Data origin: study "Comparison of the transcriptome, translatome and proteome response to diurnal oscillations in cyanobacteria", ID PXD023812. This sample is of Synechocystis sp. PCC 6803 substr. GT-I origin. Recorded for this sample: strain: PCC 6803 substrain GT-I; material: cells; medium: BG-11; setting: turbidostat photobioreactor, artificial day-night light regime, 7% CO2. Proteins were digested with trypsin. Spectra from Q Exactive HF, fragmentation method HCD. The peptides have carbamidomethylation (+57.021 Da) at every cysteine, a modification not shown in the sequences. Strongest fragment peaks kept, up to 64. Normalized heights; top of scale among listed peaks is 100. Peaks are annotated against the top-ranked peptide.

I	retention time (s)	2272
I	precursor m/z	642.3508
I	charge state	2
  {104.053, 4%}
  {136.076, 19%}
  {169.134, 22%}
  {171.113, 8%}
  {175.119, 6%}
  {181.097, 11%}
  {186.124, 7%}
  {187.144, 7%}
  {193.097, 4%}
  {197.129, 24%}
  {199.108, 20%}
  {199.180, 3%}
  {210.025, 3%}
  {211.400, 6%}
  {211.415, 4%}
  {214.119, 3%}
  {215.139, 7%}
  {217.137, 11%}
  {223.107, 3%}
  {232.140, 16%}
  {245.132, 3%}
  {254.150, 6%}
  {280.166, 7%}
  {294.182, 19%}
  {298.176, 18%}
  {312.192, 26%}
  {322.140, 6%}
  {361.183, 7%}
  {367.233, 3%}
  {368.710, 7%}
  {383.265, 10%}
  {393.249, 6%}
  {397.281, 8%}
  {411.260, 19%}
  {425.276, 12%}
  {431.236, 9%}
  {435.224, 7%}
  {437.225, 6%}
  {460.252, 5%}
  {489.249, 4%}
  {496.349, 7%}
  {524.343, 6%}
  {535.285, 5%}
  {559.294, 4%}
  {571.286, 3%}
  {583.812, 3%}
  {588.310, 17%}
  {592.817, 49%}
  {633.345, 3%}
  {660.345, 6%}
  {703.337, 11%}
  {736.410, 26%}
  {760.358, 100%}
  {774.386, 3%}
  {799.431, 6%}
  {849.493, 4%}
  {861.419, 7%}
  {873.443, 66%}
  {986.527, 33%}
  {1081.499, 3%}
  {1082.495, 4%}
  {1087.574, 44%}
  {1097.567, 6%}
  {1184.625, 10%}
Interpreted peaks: 175.119 -> y1 +R, 232.140 -> y2 +G, 361.183 -> y3 +E, 460.252 -> y4 +V, 588.310 -> y5 +Q, 703.337 -> y6 +D, 760.358 -> y7 +G, 873.443 -> y8 +I, 437.225 -> y8++, 986.527 -> y9 +L, 1087.574 -> y10 +T, 1184.625 -> y11 +P, 592.817 -> y11++, 197.129 -> b2 +VP, 298.176 -> b3 +T, 411.260 -> b4 +L, 524.343 -> b5 +I, 571.286 -> y5-NH3, 535.285 -> y10-H2O++, 583.812 -> y11-H2O++, 280.166 -> b3-H2O, 393.249 -> b4-H2O, 169.134 -> a2, 383.265 -> a4, 496.349 -> a5, 633.345 -> precursor-H2O++, 171.113 -> internal IG, 181.097 -> internal PT-H2O, 187.144 -> internal TL-CO, 199.108 -> internal PT, 215.139 -> internal TL, 294.182 -> internal PTL-H2O, 312.192 -> internal PTL, 425.276 -> internal PTLI
Sequences that fit:
  VPTLIGDQVEGR, confident
Molecular formula: C55H94N16O19; Monoisotopic mass: 1282.6881 Da; Error: -0.8 ppm; Matched intensity: 77%; Bonds covered: 11 of 11; Protein: Uncharacterized protein sll0335 (sll0335, Q55587); Residues: 417-428; Precursor neutral mass: 1282.687 Da
Probable second peptide in the scan: ISAYLPPGGPGVR (2+, m/z 642.36): 435.224 -> b4, 736.410 -> y8, 799.431 -> b8, 849.493 -> y9